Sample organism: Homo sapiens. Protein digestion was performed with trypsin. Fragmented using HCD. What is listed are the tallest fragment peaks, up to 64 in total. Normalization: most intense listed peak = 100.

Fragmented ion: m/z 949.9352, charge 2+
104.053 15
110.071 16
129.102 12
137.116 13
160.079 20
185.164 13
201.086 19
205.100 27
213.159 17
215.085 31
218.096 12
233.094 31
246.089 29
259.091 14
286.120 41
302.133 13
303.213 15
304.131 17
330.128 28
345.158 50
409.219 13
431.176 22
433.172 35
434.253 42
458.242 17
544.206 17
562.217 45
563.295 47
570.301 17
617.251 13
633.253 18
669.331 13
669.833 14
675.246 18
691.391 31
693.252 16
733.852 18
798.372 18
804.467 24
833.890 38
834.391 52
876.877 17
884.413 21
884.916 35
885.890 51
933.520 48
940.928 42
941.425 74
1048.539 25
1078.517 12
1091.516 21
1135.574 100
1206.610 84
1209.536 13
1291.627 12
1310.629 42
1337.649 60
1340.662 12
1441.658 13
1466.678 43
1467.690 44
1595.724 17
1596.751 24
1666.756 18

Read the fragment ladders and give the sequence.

From precursor m/z 949.9352 and charge 2+, the neutral mass comes to 1897.856 Da.

y series (read from the C-terminus; start 19.018, water plus a proton):
y2 303.213: +284.195 = possibly K + R (order not shown)
y3 434.253: +131.040 = M
y4 563.295: +129.042 = E
y5 691.391: +128.096 = K
y6 804.467: +113.076 = L/I
y7 933.520: +129.053 = E
y8 1048.539: +115.019 = D
y9 1135.574: +87.035 = S
y10 1206.610: +71.036 = A
y11 1337.649: +131.039 = M
y12 1466.678: +129.029 = E
y13 1595.724: +129.046 = E
y14 1666.756: +71.032 = A
How far from the last y ion to MH+? 232.11 = possibly M + T (order not shown)

Series: b; read from: N-terminus; start: a proton (1.007):
b2 233.094: +232.087 = possibly M + T (order not shown)
b3 304.131: +71.037 = A
b4 433.172: +129.041 = E
b5 562.217: +129.045 = E
b6 693.252: +131.035 = M

The steps fix [gap 232.087]AEEMASDELKEM[gap 284.195], where a mass stands for residues that they leave open. L = Leu or Ile.

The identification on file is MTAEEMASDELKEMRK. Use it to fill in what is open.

- MT: calculated 232.088, observed 232.087
- RK: calculated 284.196, observed 284.195
Whole peptide: calculated 1897.858 Da, measured 1897.856.

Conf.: 0.99
Fragment matches: 104.053 (immonium M); 129.102 (y1-H2O+); 201.086 (int(AE)); 205.100 (a2+); 215.085 (b2-H2O+); 233.094 (b2+); 259.091 (int(EE)); 286.120 (b3-H2O+); 302.133 (int(TAE)); 303.213 (y2+); 304.131 (b3+); 330.128 (int(AEE)); 431.176 (int(TAEE)); 433.172 (b4+); 434.253 (y3+); 544.206 (b5-H2O+); 562.217 (b5+); 563.295 (y4+); 669.331 (y11++); 669.833 (y11++ M+1); 675.246 (b6-H2O+); 691.391 (y5+); 693.252 (b6+); 733.852 (y12++); 798.372 (y13++); 804.467 (y6+); 833.890 (y14++); 834.391 (y14++ M+1); 876.877 (b15++); 884.413 (y15++); 884.916 (y15++ M+1); 933.520 (y7+); 940.928 (prec-H2O++); 941.425 (prec-NH3++); 1048.539 (y8+); 1135.574 (y9+); 1206.610 (y10+); 1337.649 (y11+); 1466.678 (y12+); 1467.690 (y12+ M+1); 1595.724 (y13+); 1666.756 (y14+)